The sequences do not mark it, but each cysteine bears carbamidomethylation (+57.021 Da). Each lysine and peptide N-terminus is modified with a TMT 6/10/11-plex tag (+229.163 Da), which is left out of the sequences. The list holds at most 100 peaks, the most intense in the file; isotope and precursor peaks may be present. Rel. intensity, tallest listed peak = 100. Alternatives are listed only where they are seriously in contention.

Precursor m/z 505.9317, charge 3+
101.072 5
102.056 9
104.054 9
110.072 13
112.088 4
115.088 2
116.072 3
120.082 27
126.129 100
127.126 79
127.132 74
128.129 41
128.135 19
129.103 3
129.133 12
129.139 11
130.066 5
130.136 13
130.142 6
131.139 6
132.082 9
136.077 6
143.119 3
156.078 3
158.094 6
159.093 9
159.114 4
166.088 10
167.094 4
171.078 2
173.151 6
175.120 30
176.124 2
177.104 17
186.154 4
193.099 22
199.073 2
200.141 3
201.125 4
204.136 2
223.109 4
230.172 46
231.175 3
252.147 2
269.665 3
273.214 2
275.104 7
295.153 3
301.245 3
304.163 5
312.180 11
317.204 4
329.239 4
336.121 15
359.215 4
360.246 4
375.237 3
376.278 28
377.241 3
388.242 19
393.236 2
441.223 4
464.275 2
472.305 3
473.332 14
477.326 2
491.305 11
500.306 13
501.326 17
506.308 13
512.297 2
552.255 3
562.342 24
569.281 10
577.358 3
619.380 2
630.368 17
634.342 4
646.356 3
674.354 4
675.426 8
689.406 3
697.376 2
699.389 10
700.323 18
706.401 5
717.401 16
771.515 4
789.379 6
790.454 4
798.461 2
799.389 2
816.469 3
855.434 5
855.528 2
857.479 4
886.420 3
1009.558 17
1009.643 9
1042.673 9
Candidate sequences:
1. SAIESVMQEHR (confidence 0.99)
Modified residues: only the fixed ones
Elemental formula: C60[13C]4H107N18[15N]O21S
Precursor error: +1.2 ppm
Intensity explained: 62%
Backbone bonds with an ion: 10 of 10
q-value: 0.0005
Source protein: Acetyl-coenzyme A synthetase (acsA, P31638)
Organism: Cupriavidus necator
Precursor neutral mass: 1514.773 Da
Ion assignments: {"126.129": "tag reporter", "127.126": "tag reporter", "127.132": "tag reporter", "230.172": "cleaved tag", "128.129": "tag reporter", "175.120": "y1", "388.242": "b2", "128.135": "tag reporter", "700.323": "y5", "630.368": "b4", "501.326": "b3", "717.401": "b5", "473.332": "a3", "130.136": "tag reporter", "110.072": "imm H", "129.133": "tag reporter", "129.139": "tag reporter", "312.180": "y2", "569.281": "y4", "699.389": "b5-H2O", "102.056": "imm E", "104.054": "imm M", "130.142": "tag reporter", "131.139": "tag reporter", "158.094": "y1-NH3", "101.072": "imm Q", "317.204": "b1", "441.223": "y3", "112.088": "imm R-NH3", "360.246": "a2", "552.255": "y4-NH3", "886.420": "y7", "231.175": "cleaved tag iso1", "295.153": "y2-NH3", "816.469": "b6", "689.406": "a5", "176.124": "y1 iso1", "799.389": "y6", "798.461": "b6-H2O"}

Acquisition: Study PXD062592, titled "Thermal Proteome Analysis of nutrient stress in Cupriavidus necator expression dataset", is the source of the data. Source species: Cupriavidus necator H16. Sample conditions: strain: H16; material: cells. Protein digestion was performed with trypsin. Data were collected on Q Exactive. Processing: isotope clusters collapsed and converted to charge 1; other peaks left as measured.